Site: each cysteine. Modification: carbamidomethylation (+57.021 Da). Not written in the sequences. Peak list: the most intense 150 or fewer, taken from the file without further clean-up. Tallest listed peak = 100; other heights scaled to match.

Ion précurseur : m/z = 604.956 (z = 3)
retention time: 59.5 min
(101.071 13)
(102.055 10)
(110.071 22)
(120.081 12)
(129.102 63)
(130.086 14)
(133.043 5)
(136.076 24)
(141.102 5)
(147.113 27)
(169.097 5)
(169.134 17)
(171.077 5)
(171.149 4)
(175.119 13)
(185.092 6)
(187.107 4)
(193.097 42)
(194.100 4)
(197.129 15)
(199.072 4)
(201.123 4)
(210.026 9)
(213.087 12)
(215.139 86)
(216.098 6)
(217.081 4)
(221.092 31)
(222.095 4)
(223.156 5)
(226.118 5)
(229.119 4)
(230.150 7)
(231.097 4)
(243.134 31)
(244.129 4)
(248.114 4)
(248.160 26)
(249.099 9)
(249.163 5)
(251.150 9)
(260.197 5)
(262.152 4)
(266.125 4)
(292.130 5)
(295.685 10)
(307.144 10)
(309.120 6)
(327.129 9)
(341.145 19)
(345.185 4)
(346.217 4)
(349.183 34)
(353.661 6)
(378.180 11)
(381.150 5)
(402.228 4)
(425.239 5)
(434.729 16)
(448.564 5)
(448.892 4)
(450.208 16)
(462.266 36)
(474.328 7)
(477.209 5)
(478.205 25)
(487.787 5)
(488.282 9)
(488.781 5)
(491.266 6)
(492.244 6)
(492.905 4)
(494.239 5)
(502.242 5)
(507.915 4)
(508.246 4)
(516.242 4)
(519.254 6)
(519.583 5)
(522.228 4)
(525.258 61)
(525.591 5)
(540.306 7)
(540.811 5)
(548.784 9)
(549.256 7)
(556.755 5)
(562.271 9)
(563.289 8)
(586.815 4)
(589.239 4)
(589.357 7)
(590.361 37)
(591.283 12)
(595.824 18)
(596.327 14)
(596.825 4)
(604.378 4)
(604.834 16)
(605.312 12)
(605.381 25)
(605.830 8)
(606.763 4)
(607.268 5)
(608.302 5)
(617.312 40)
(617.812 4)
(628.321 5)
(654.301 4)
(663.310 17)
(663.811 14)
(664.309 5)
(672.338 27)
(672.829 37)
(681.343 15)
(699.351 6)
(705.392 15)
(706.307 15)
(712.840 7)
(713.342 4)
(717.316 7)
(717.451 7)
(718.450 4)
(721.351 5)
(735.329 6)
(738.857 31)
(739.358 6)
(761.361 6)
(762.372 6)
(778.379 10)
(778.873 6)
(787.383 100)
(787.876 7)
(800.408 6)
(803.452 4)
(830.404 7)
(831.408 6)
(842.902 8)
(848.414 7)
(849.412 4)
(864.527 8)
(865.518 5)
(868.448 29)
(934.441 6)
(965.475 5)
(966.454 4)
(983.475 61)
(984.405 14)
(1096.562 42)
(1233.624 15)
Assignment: GYAPVLDCHTAHIACK, probability 99%
Modified residues: only the fixed ones | Bonds covered: 13 of 15 | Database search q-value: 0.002 | Neutral mass: 1811.846 Da
Assigned peaks: 110.071 = imm H; 129.102 = y1-H2O; 130.086 = y1-NH3; 133.043 = imm C(cam); 136.076 = imm Y; 147.113 = y1; 193.097 = a2; 194.100 = a2 isotope; 221.092 = b2; 222.095 = b2 isotope; 292.130 = b3; 307.144 = y2; 378.180 = y3; 491.266 = y4; 507.915 = y13+++; 508.246 = y13+++ isotope; 549.256 = y9++; 606.763 = y10++; 607.268 = y10++ isotope; 628.321 = y5; 654.301 = y11-H2O++; 663.310 = y11++; 663.811 = y11++ isotope; 664.309 = y11++ 2nd isotope; 699.351 = y6; 712.840 = y12++; 713.342 = y12++ isotope; 761.361 = y13++; 800.408 = y7

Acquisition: Biological source: Dreissena rostriformis bugensis. Experimental condition: material: digestive gland. The peptides result from digestion with trypsin. The mass spectrometer used for acquisition was Q Exactive HF-X.